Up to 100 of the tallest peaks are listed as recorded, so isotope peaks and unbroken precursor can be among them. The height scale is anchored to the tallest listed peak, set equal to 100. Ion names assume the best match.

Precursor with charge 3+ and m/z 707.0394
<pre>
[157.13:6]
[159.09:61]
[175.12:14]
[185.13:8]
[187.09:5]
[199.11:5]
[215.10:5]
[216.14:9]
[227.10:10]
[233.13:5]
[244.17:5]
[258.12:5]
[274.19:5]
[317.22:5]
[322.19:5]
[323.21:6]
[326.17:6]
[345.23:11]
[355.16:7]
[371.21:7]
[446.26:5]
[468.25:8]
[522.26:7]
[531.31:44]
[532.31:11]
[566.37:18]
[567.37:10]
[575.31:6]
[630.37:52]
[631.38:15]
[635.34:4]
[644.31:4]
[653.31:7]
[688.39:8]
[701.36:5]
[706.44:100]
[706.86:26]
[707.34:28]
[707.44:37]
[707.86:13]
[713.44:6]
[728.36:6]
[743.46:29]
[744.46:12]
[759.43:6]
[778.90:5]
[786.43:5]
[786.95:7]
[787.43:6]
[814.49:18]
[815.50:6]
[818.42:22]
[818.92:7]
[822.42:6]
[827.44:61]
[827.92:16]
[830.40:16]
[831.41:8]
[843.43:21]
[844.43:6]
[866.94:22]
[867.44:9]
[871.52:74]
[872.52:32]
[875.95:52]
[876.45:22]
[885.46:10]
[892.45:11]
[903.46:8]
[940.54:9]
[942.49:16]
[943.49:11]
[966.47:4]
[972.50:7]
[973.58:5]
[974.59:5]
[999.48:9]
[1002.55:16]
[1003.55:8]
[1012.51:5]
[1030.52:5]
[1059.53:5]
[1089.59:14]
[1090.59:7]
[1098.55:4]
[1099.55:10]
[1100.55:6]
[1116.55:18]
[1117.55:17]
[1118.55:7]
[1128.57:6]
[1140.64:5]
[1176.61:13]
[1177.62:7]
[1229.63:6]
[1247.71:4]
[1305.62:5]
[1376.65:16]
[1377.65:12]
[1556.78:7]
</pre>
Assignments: y1 at 175.12, y2 at 274.19, y3 at 345.23, y4 at 531.31, y5 at 630.37, y6 at 743.46, y7 at 814.49, y8 at 871.52, y9 at 1002.55, y10 at 1089.59, y11 at 1176.61, y16^2 at 822.42, b2 at 216.14, b7 at 701.36, b8 at 830.40, b10 at 1030.52, b13 at 1305.62, b13^2 at 653.31, b14 at 1376.65, b2-NH3 at 199.11, b10-H2O at 1012.51, b11-H2O at 1099.55, b13-H2O^2 at 644.31, int AI-CO at 157.13, int AI at 185.13, int WA at 258.12, int PGAE at 355.16, imm(W) at 159.09, y4 13C at 532.31, y5 13C at 631.38, y6 13C at 744.46, y7 13C at 815.50, b8 13C at 831.41, y8 13C at 872.52, y9 13C at 1003.55, y10 13C at 1090.59, b11-H2O 13C at 1100.55, y11 13C at 1177.62, b14 13C at 1377.65
Possible identities: {"SKPYPGAELSSMGAIVWAVR": "99%"}
Chemical formula: C96H151N25O27S; Calculated mass: 2118.0932 Da; Intensity explained: 43%; Backbone bonds with an ion: 15 of 19; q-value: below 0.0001; Protein: Signal-induced proliferation-associated 1-like protein 1 (SIPA1L1, O43166); Residues: 845-864; Measured neutral mass: 2118.096 Da; Order not shown by the fragments: S1-K2, P3-Y4, P5-A7

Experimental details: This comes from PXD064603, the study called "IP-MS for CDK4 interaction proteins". organism=Homo sapiens. Recorded for this sample: strain: HEK-293T; material: cells; genotype: Flag empty vector; treatment: anti-Flag immunoprecipitation; time: 48 h after transfection; extract: Flag M2-agarose pull-down, SDS-PAGE. The proteins underwent trypsin digestion. Instrument = Orbitrap Fusion Lumos; fragmentation = HCD.